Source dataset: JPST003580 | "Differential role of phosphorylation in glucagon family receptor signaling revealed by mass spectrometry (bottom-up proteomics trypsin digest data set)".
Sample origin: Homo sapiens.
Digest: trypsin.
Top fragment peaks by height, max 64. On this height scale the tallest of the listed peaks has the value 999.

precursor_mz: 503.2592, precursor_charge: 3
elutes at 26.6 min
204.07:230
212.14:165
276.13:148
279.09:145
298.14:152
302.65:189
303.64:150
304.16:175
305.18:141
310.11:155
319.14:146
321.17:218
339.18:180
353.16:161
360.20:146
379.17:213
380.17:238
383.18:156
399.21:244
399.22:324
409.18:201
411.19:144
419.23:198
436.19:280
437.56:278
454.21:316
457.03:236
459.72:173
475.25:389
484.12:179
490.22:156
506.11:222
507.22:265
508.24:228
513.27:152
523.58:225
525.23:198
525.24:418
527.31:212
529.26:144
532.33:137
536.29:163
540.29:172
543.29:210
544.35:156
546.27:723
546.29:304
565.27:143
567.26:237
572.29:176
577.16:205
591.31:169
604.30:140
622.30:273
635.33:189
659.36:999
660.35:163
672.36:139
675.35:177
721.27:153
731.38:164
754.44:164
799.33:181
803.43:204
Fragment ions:
399.21 y3
546.27 y4
659.36 y5
675.35 y11^2+
353.16 b3
454.21 b4
525.24 b5
622.30 b6
529.26 y4-17
436.19 b4-18
507.22 b5-18
302.65 b6-18^2+
546.29 b10-18^2+
Putative peptide: ASH(cam)TAPQVLFSHR
Probability correct: 60%
Alternatives: (cam)-ASHTAPQVLFSHR (30%)
Same sequence; the site is what is uncertain.
Protein match: Actin-related protein 2/3 complex subunit 2 (ARPC2, O15144)
Location: 191-203
Species: Homo sapiens